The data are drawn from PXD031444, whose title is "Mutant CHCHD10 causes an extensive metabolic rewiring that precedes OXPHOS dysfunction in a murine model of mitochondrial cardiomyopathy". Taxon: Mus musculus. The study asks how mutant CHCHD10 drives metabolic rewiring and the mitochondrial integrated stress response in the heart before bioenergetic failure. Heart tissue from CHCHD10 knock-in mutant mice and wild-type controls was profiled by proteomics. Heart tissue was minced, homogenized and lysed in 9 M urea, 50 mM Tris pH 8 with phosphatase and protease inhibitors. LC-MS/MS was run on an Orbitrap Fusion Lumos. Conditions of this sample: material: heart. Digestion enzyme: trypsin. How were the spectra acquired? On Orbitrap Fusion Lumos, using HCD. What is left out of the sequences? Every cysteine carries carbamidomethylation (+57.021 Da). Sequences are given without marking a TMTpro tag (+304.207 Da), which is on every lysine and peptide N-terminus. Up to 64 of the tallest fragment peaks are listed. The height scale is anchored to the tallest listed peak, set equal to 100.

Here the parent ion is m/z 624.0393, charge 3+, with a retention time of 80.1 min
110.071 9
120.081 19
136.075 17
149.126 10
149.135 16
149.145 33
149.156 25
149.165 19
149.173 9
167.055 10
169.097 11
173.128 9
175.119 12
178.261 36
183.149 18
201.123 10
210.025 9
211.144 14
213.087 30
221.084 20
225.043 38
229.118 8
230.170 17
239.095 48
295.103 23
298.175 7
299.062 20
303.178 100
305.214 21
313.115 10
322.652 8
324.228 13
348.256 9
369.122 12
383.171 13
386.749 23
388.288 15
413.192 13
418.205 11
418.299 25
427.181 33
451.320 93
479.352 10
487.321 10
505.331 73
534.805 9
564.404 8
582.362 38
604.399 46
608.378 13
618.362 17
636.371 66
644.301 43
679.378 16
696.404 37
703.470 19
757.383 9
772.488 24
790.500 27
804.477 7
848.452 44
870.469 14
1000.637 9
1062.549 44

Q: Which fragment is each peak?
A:
- y1 +R, 175.119
- y2 +Q, 303.178
- y3 +N[Deamidated], 418.205
- y5 +PE, 644.301
- y5++, 322.652
- y6 +I, 757.383
- y7 +L, 870.469
- b2 +SI, 505.331
- b3 +V, 604.399
- b4 +V, 703.470
- b5 +S, 790.500
- b7 +PI, 1000.637
- b2-H2O, 487.321
- b5-H2O, 772.488
- prec-NH3+++, 618.362
- SPI internal, 298.175
- PIL internal, 324.228
- intact tag, 305.214

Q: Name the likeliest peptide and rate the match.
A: SIVVSPILIPEN[Deamidated]QR
Assignment confidence: 0.95
Close rivals: nothing close

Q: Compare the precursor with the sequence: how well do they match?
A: Using the theoretical m/z of 624.0371, one obtains an error of +3.5 ppm.

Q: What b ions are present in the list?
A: b2, b3, b4, b5 and b7.

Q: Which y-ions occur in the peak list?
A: y1, y2, y3, y5, y6 and y7.

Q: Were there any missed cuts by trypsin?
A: No.